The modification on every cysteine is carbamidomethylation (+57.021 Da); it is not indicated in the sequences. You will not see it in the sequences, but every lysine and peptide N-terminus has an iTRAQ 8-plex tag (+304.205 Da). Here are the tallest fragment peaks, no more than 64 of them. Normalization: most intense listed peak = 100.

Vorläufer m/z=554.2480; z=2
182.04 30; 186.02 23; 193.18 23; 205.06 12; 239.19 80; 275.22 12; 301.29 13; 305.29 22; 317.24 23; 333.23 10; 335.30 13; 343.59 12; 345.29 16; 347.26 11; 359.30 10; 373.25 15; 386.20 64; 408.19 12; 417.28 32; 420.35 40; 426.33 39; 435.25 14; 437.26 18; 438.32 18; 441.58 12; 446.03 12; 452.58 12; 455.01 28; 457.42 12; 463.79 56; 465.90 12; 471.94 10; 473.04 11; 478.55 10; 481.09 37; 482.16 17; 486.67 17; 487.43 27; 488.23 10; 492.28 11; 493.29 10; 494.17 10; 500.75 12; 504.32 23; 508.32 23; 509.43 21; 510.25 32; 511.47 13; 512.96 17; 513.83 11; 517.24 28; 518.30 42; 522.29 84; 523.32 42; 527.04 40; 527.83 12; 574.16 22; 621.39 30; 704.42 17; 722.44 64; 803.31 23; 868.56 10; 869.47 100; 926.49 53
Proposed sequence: DNSTM(+15.99)GY
Conf.: 99%
Modifications: oxidation on M5
Formula: C38[13C]7H70N11[15N]O18S
Share of listed intensity explained: 33%
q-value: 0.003
Peak assignments: y1 182.04, y2 239.19, y3 386.20, b1 420.35, b2-NH3 517.24, y5 574.16, b3 621.39, b4-H2O 704.42, b4 722.44, b5 869.47, b6 926.49

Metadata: Organism of origin: Rattus rattus. Conditions of this sample: material: INS-1E insulinoma cells; strain: INS-1E. Peptides were generated by digestion with trypsin. Instrument used: LTQ Orbitrap Velos. Fragmentation used: CID. Fragment tolerance: 0.5 m/z.